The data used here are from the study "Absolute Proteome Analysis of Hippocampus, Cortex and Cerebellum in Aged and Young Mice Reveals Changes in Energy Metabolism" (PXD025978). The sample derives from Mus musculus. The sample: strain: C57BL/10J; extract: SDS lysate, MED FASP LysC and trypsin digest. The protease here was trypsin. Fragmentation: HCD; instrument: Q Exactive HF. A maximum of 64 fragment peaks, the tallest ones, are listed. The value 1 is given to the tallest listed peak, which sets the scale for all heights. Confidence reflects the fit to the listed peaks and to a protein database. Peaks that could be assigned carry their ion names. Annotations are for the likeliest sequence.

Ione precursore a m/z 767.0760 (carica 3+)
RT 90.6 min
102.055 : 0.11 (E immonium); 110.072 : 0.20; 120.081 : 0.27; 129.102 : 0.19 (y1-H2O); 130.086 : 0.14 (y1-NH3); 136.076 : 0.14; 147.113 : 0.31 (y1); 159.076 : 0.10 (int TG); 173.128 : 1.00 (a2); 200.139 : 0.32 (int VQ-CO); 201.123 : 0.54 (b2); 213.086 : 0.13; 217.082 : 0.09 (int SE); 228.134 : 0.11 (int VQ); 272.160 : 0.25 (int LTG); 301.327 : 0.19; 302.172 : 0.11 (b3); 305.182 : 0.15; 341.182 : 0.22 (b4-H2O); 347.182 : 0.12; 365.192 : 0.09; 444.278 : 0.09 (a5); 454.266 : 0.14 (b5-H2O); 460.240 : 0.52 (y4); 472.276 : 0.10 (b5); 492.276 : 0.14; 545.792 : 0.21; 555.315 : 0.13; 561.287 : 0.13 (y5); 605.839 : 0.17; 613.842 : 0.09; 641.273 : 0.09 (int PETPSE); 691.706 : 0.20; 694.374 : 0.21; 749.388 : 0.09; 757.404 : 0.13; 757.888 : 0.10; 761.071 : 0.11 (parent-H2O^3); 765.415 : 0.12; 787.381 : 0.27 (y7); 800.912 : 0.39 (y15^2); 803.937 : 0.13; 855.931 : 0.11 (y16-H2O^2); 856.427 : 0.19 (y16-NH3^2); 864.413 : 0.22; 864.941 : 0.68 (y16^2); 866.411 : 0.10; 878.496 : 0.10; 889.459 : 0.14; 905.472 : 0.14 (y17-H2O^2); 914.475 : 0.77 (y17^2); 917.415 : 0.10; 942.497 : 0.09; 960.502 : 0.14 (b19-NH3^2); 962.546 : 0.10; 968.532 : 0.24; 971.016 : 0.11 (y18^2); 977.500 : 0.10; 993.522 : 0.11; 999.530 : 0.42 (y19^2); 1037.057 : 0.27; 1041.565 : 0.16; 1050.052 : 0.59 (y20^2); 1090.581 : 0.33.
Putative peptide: SLTGLVQSALLRGSEPETPSEK - 99%
Theoretical neutral mass: 2298.2067 Da; Matched intensity: 63%; Source protein: SRC kinase signaling inhibitor 1 (Srcin1, Q9QWI6); Location: 645-666; Species: Mus musculus; Observed mass: 2298.206 Da; Residues the ladder does not order: S1-L2, S8-E15, P16-E17, P19-E21